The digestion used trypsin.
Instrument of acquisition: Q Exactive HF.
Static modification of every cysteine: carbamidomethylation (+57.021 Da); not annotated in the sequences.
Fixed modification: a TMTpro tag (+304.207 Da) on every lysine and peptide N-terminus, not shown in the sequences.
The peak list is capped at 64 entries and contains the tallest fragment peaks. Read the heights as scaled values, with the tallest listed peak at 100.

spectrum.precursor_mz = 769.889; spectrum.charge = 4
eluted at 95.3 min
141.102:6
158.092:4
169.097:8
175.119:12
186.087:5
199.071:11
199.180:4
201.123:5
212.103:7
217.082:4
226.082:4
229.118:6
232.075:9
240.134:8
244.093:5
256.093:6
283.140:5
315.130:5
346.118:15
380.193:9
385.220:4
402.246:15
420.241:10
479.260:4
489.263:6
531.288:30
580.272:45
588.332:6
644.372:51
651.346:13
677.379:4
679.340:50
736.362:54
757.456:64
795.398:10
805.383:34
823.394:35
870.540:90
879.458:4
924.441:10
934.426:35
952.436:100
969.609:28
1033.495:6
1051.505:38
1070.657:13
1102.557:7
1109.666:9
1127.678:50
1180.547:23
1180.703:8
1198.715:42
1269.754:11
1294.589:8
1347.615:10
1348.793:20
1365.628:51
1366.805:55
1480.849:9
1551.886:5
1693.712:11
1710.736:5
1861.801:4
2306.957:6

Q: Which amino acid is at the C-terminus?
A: It is arginine (R).

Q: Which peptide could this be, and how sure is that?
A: DCVGSEVENACANPAAGTVILLENLR
Probability: 99%

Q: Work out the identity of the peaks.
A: b6 952.436; y7 870.540; y6 757.456; y13 1366.805; b4 736.362; b10 1365.628; y5 644.372; y10 1127.678; b3 679.340; b2 580.272; y11 1198.715; b7 1051.505; b6-H2O 934.426; b5 823.394; b5-H2O 805.383; y4 531.288; y8 969.609; b8 1180.547; y13-H2O 1348.793; y3 402.246; NAC internal 346.118; y9 1070.657; a3 651.346; y1 175.119; b13-NH3 1693.712; SE-H2O internal 199.071; y12 1269.754; b1 420.241; a6 924.441; a5 795.398; b10-H2O 1347.615; y14 1480.849; AC internal 232.075; y10-H2O 1109.666; b9 1294.589; PAA internal 240.134; y11-H2O 1180.703; PA internal 169.097; NP internal 212.103; EV internal 229.118; b7-H2O 1033.495; PA-CO internal 141.102; y15 1551.886; NA internal 186.087; EN internal 244.093; ANP internal 283.140; TV internal 201.123; b13 1710.736; ENA internal 315.130; SE internal 217.082; y3-NH3 385.220; EN-H2O internal 226.082; b15-NH3 1861.801; y1-NH3 158.092